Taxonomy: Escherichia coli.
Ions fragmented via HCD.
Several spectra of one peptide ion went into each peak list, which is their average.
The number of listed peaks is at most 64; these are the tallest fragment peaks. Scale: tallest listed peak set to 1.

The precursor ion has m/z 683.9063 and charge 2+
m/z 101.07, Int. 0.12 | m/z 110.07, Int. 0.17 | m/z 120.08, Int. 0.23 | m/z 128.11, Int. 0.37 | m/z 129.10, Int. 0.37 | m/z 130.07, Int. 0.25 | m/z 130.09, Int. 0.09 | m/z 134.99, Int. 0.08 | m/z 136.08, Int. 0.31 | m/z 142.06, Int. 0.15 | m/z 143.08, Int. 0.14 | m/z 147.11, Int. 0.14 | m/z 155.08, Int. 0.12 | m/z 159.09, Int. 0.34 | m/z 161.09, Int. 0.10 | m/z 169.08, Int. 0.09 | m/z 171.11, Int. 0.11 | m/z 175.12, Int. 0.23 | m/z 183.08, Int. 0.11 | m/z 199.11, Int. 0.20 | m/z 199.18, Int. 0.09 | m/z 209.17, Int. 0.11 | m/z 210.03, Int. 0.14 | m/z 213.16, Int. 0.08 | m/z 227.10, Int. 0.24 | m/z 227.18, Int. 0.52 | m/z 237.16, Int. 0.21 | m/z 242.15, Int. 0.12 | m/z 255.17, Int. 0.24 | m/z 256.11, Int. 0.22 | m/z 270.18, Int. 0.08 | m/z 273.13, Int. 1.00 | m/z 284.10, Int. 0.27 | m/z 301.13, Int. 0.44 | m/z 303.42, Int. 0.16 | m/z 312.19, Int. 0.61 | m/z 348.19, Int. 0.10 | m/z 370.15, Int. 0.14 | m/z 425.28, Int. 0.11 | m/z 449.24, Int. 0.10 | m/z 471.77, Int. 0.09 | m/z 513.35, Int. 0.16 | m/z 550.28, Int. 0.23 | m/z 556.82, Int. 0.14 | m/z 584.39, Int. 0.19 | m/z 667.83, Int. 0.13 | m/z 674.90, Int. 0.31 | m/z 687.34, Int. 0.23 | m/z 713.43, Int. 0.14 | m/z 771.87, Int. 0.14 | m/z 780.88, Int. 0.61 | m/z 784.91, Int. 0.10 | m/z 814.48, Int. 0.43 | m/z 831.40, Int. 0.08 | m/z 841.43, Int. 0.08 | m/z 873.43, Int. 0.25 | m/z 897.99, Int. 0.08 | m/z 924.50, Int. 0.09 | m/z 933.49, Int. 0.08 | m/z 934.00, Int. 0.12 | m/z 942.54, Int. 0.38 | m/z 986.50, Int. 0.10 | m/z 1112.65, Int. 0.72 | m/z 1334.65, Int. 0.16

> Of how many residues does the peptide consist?
A total of 12 residues.

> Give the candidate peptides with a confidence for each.
1. (ac)-IVGLQTEAPLKR: confident

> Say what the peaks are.
imm Q (101.07), a1 (128.11), y1 (175.12), a2 (227.18), b2-H2O (237.16), b2 (255.17), internal VGL (270.18), b3 (312.19), b4 (425.28), y8^2 (471.77), y4 (513.35), y10^2 (556.82), y5 (584.39), precursor-H2O^2 (674.90), y6 (713.43), y7 (814.48), y8 (942.54), y10 (1112.65)